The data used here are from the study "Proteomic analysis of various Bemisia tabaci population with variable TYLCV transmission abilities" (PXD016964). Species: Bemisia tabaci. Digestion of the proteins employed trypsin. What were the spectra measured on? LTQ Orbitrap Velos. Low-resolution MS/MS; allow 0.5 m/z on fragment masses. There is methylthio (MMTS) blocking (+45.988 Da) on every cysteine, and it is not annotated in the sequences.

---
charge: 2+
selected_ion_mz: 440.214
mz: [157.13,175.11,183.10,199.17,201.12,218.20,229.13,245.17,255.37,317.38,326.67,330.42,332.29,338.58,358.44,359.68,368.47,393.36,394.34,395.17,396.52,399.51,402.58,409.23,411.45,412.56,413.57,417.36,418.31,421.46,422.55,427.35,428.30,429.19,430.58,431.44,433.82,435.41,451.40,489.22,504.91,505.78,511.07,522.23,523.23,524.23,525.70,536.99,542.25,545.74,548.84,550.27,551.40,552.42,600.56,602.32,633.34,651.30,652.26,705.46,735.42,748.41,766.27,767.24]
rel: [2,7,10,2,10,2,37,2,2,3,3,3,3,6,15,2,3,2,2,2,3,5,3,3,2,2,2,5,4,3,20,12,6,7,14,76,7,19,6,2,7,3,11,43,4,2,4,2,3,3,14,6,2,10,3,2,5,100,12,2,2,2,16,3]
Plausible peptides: {"LDESPYR": 0.99}
Mods: none; Formula: C38H58N10O14; Monoisotopic mass: 878.4134 Da; Bonds covered: 6 of 6; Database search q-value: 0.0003; From protein: Uncharacterized protein (BEMITA_LOCUS6448, A0A9P0AC22); Location: 189-195; Protein's organism: Bemisia tabaci; Precursor neutral mass: 878.413 Da; Order taken from the database: none
Peaks accounted for:
* 175.11 = y1
* 201.12 = a2
* 229.13 = b2
* 358.44 = b3
* 427.35 = b4-18
* 431.44 = precursor-18^2
* 435.41 = y3
* 522.23 = y4
* 523.23 = y4 13C
* 542.25 = b5
* 633.34 = y5-18
* 651.30 = y5
* 652.26 = y5 13C
* 748.41 = y6-18
* 766.27 = y6
* 767.24 = y6 13C